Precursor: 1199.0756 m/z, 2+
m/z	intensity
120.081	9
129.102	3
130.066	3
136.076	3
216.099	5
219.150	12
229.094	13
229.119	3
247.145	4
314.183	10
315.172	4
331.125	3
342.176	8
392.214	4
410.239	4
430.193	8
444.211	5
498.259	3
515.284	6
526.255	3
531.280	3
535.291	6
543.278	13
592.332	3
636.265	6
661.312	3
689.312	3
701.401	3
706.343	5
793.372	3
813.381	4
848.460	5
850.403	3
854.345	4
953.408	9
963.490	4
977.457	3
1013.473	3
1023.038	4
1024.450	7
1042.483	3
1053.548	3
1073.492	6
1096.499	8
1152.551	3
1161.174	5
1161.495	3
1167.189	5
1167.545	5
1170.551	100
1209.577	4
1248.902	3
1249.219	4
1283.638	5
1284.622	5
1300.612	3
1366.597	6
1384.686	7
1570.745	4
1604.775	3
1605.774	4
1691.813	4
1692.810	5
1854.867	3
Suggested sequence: LDTNVYSGYTIPPYYDSMVAK, almost certain, 99%
Elemental formula: C110H161N23O35S; Calculated mass: 2396.1246 Da; Precursor error: +5.0 ppm; Share of listed intensity explained: 59%; Cleavages seen: 12 of 20; Protein match: Biotin carboxylase (Celly_1266, F0RGR5)
Fragment annotation:
mz,ion
129.10,y1-H2O
136.08,Y immonium
216.10,internal TN
229.12,b2
331.13,internal DTN
430.19,internal DTNV
444.21,b4
515.28,a5
526.26,b5-NH3
535.29,y5
543.28,b5
636.27,internal PPYYD
689.31,b6-NH3
706.34,b6
793.37,b7
813.38,y7
850.40,b8
977.46,y17(2+)
1013.47,b9
1073.49,y9
1096.50,b10-H2O
1152.55,y10-H2O
1170.55,y10
1209.58,b11-H2O
1283.64,y11
1384.69,y12
1604.78,y14
1605.77,y14+i
1691.81,y15
1692.81,y15+i
1854.87,y16

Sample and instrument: Organisms in this study: Cellulophaga lytica and Pseudosulfitobacter pseudonitzschiae. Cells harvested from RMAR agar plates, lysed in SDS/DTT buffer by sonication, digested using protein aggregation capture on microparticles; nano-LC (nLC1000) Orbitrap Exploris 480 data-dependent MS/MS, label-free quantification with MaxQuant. Sample details: material: cells from agar colonies; medium: RMAR agar (1.2% agar). Peptides were produced with trypsin as the protease. Peptides were fragmented with HCD and the spectra were recorded on Orbitrap Exploris 480.